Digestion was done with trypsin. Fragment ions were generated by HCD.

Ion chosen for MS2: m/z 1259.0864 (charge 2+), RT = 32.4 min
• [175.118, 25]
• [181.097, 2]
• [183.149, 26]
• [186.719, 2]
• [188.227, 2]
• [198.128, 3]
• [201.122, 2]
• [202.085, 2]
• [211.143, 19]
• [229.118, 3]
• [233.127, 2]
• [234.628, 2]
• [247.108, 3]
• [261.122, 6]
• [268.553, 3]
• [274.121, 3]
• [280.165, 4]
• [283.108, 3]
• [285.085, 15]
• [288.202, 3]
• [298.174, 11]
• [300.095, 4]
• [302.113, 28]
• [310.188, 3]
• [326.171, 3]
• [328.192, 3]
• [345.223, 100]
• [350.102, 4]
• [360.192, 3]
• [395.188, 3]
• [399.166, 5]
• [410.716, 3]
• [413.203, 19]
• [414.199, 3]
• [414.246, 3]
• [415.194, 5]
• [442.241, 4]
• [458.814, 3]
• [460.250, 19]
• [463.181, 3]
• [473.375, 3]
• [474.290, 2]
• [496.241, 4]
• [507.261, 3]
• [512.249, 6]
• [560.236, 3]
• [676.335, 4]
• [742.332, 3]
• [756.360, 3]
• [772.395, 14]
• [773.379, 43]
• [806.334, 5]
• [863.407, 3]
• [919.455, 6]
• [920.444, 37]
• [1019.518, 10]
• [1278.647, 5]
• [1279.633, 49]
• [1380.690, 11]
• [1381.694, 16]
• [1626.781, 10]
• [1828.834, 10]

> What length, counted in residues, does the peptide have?
Number of residues: 21.

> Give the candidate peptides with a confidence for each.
{"WDLPLSDM(ox)YTPYVFPSEN(deam)GLR": "99%"}

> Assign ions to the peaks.
175.118 y1; 183.149 internal-LP-CO; 201.122 internal-LS; 211.143 internal-LP; 229.118 internal-DL; 233.127 internal-PY-CO; 261.122 internal-PY; 274.121 a2; 280.165 internal-PLS-H2O; 288.202 y2; 298.174 internal-PLS; 302.113 b2; 326.171 internal-DLP; 345.223 y3; 350.102 internal-SDM(ox); 360.192 internal-PYV; 413.203 internal-PLSD; 415.194 b3; 442.241 y4-H2O; 460.250 y4; 507.261 internal-PYVF; 512.249 b4; 560.236 internal-PLSDM(ox); 756.360 y7-NH3; 773.379 y7; 920.444 y8; 1019.518 y9; 1279.633 y11; 1380.690 y12; 1381.694 y12 M+1; 1626.781 y14-CH4SO; 1828.834 y16-CH4SO

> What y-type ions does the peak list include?
y1, y2, y3, y4, y7, y8, y9, y11 and y12.

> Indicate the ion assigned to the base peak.
The peak at m/z 345.223 belongs to y3, i.e. the last 3 residues (GLR), charge 1+.

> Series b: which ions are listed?
b2, b3 and b4.